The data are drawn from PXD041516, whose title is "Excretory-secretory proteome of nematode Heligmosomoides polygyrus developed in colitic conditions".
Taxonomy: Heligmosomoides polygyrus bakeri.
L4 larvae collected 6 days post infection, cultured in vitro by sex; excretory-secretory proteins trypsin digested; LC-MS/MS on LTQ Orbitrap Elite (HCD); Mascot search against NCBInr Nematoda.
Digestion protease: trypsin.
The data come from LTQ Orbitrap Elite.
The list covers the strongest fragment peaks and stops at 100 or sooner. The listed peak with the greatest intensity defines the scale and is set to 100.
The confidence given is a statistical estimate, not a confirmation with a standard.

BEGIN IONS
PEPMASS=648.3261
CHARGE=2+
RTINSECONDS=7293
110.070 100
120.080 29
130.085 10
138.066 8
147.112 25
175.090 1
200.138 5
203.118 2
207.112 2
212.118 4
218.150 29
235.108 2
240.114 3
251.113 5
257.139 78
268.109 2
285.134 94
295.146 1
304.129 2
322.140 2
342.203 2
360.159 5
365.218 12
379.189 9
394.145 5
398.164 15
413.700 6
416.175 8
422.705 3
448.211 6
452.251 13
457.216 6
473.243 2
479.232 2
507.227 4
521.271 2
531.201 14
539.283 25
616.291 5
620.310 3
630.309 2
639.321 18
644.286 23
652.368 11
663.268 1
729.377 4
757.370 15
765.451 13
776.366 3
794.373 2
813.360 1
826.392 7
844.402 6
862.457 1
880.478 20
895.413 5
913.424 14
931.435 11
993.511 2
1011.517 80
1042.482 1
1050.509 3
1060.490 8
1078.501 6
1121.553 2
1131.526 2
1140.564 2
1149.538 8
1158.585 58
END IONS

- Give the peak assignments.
  147.11 is y1+ +K | 218.15 is y2+ +A | 365.22 is y3+ +F | 452.25 is y4+ +S | 539.28 is y5+ +S | 652.37 is y6+ +I | 765.45 is y7+ +L | 880.48 is y8+ +D | 1011.52 is y9+ +M | 1158.59 is y10+ +F | 285.13 is b2+ +HF | 416.18 is b3+ +M | 531.20 is b4+ +D | 644.29 is b5+ +L | 757.37 is b6+ +I | 379.19 is b6++ | 844.40 is b7+ +S | 422.71 is b7++ | 931.44 is b8+ +S | 1078.50 is b9+ +F | 1149.54 is b10+ +A | 130.09 is y1-NH3+ | 200.14 is y2-H2O+ | 521.27 is y5-H2O+ | 993.51 is y9-H2O+ | 398.16 is b3-H2O+ | 826.39 is b7-H2O+ | 413.70 is b7-H2O++ | 913.42 is b8-H2O+ | 457.22 is b8-H2O++ | 1060.49 is b9-H2O+ | 1131.53 is b10-H2O+ | 257.14 is a2+ | 616.29 is a5+ | 729.38 is a6+ | 1050.51 is a9+ | 1121.55 is a10+ | 639.32 is precursor-H2O++ | 207.11 is int(SF-CO) | 235.11 is int(SF) | 304.13 is int(SSF-H2O) | 322.14 is int(SSF) | 342.20 is int(DLI) | 360.16 is int(MDL) | 394.15 is int(FMD) | 473.24 is int(MDLI) | 507.23 is int(FMDL) | 110.07 is imm. H | 120.08 is imm. F

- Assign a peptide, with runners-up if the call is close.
  HFMDLISSFAK
ID confidence: almost certain, 99%